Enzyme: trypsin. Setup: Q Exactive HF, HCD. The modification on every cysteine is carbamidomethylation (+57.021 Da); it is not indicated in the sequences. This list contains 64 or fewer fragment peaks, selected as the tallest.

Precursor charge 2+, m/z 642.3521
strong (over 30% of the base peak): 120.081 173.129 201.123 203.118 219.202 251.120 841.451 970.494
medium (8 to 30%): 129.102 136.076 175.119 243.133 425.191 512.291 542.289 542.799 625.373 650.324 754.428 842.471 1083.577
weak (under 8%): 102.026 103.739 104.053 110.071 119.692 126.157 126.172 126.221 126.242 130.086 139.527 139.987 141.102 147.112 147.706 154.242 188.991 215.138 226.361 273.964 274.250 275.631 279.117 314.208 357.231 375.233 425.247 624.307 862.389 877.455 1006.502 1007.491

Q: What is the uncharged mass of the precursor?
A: The neutral mass is 1282.690 Da, from (m/z − 1.00728) × 2.

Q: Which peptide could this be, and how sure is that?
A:
#1 SLLESELHTVR [0.99]

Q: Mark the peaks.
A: 110.07 -> H immonium, 173.13 -> a2, 175.12 -> y1, 201.12 -> b2, 215.14 -> int LE-CO, 243.13 -> int LE, 314.21 -> b3, 357.23 -> y3-H2O, 375.23 -> y3, 425.25 -> b4-H2O, 512.29 -> y4, 542.29 -> y9²⁺, 625.37 -> y5, 754.43 -> y6, 841.45 -> y7, 970.49 -> y8, 1083.58 -> y9

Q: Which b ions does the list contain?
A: b2 and b3.

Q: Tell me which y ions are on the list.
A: y1, y3, y4, y5, y6, y7, y8 and y9.

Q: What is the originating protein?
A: Signal recognition particle receptor subunit beta (Q6IDG2), residues 198 to 208; the same sequence is also encoded elsewhere (other genes: 1).